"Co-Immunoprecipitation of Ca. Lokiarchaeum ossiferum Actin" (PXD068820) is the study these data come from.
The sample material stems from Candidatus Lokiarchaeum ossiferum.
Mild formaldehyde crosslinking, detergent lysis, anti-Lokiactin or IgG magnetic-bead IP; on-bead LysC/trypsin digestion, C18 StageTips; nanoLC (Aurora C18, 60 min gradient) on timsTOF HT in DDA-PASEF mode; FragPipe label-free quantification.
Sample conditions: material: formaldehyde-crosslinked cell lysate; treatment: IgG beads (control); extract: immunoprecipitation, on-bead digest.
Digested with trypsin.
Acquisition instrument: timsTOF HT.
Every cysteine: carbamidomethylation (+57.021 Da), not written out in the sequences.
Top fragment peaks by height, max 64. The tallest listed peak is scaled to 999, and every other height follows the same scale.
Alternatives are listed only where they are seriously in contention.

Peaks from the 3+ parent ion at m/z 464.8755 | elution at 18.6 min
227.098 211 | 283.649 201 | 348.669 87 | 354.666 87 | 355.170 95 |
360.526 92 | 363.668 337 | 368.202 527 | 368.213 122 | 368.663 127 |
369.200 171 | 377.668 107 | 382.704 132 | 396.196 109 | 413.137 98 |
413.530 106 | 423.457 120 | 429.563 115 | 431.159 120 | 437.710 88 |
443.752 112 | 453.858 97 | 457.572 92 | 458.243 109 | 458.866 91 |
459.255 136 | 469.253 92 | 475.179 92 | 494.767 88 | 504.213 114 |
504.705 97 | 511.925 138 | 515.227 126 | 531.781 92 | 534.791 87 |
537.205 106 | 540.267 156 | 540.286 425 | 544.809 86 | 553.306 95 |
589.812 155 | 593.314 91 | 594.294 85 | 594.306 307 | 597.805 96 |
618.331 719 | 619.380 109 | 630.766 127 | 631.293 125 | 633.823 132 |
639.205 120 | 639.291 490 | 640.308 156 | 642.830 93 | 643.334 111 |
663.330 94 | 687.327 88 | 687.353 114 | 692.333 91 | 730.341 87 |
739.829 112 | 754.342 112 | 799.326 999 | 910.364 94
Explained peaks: none made
Ranking: unknown